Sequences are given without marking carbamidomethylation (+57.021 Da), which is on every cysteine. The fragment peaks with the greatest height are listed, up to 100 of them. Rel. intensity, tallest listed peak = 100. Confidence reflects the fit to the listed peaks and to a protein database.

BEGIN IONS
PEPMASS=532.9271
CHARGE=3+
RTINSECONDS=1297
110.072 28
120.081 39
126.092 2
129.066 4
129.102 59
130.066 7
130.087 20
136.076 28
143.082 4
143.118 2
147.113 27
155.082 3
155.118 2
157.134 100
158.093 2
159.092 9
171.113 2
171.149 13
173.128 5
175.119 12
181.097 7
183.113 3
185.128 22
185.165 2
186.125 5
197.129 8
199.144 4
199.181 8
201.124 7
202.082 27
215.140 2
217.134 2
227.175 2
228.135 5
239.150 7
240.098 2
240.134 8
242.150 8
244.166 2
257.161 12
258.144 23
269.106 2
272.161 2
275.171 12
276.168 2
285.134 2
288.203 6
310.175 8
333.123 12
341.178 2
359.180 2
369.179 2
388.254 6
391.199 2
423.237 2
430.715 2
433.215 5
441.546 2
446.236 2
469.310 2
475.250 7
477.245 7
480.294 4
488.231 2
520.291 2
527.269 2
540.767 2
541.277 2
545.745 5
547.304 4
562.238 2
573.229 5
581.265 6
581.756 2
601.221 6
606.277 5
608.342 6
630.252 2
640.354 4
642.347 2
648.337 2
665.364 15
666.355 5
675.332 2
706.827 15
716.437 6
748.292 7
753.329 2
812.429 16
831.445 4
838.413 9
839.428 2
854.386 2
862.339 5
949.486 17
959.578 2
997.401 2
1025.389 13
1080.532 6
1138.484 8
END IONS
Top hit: ALSNMMHFGGYIQK
Estimated confidence: 99%
Modifications: none | Theoretical neutral mass: 1595.7589 Da | Error: +0.4 ppm | Explained intensity: 65% | Cleavages seen: 11 of 13 | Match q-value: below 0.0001 | Stretches of unproven order: A1-L2, N4-M5
Peak assignments: 110.07 H immonium | 120.08 F immonium | 129.10 y1-H2O | 130.09 y1-NH3 | 136.08 Y immonium | 147.11 y1 | 157.13 a2 | 173.13 LS-CO internal | 183.11 LS-H2O internal | 185.13 b2 | 201.12 LS internal | 202.08 SN internal | 242.15 IQ internal | 244.17 a3 | 257.16 y2-H2O | 258.14 y2-NH3 | 269.11 MH internal | 272.16 b3 | 275.17 y2 | 276.17 y4++ | 285.13 HF internal | 333.12 SNM internal | 369.18 b4-NH3 | 388.25 y3 | 391.20 GGYI internal | 475.25 y8++ | 540.77 y9++ | 608.34 y5 | 648.34 y6-NH3 | 665.36 y6 | 706.83 y12++ | 812.43 y7 | 949.49 y8 | 1080.53 y9

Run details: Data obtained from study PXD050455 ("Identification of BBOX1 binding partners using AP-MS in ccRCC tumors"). The specimen is from Homo sapiens. Protein digestion was performed with trypsin. Mass spectrometer: Q Exactive HF. Fragmentation method: HCD.